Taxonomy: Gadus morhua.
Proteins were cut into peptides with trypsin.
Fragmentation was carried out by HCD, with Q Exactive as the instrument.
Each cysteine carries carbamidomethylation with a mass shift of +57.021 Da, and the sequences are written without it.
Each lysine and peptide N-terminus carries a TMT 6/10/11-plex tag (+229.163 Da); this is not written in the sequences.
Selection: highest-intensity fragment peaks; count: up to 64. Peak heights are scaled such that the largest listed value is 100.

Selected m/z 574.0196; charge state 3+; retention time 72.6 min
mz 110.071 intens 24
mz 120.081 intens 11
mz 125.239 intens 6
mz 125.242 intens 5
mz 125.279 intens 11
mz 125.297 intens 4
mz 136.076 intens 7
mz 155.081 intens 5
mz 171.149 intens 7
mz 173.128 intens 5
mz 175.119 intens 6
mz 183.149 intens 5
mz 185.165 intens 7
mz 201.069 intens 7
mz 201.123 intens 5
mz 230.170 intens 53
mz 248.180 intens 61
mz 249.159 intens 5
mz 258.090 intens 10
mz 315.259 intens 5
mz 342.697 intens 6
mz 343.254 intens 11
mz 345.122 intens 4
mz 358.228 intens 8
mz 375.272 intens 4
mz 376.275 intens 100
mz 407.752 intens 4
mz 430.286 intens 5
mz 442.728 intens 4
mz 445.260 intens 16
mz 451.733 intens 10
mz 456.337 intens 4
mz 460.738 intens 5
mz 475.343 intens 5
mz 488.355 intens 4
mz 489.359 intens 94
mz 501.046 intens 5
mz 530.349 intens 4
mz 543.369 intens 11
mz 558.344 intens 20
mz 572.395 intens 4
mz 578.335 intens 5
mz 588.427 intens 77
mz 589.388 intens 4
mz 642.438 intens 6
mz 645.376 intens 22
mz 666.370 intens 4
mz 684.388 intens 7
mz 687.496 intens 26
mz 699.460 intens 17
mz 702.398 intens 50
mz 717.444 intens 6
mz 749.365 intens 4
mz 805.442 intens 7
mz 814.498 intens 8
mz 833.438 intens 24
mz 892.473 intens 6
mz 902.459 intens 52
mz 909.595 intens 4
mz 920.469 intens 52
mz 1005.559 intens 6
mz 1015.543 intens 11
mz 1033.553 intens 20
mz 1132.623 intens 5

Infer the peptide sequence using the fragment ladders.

The neutral mass calculated from the precursor m/z 574.0196 and charge 3+ is 1719.037 Da.

y ladder, read from the C-terminal end, beginning with water plus a proton (19.018):
y1 376.275: +357.257 = K(+229.16)
y2 489.359: +113.084 = L/I
y3 588.427: +99.068 = V
y4 687.496: +99.069 = V
Delta mass, final y ion to intact peptide (MH+): 1032.55 = a gap (residues unknown)

Series: b; read from: N-terminus; start: a proton (1.007):
b1 358.228: +357.221 = Q with the terminal +229.16
b2 445.260: +87.032 = S
b3 558.344: +113.084 = L/I
b4 645.376: +87.032 = S
b5 702.398: +57.022 = G
b6 833.438: +131.040 = M
b7 920.469: +87.031 = S
b8 1033.553: +113.084 = L/I
b9 1132.623: +99.070 = V
Whole peptide (MH+, less water) minus the last b ion: 569.41 = a gap (residues unknown)

Calculated mass 1719.037 Da; matched peptide QSLSGMSLVVIK. Note that the steps do not separate L from I.

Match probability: 99%
What each peak is:
173.128  internal SL-CO
201.123  internal SL
230.170  intact tag
358.228  b1
376.275  y1
445.260  b2
489.359  y2
530.349  a3
558.344  b3
588.427  y3
645.376  b4
684.388  b5-H2O
687.496  y4
702.398  b5
805.442  a6
833.438  b6
892.473  a7
902.459  b7-H2O
920.469  b7
1005.559  a8
1015.543  b8-H2O
1033.553  b8
1132.623  b9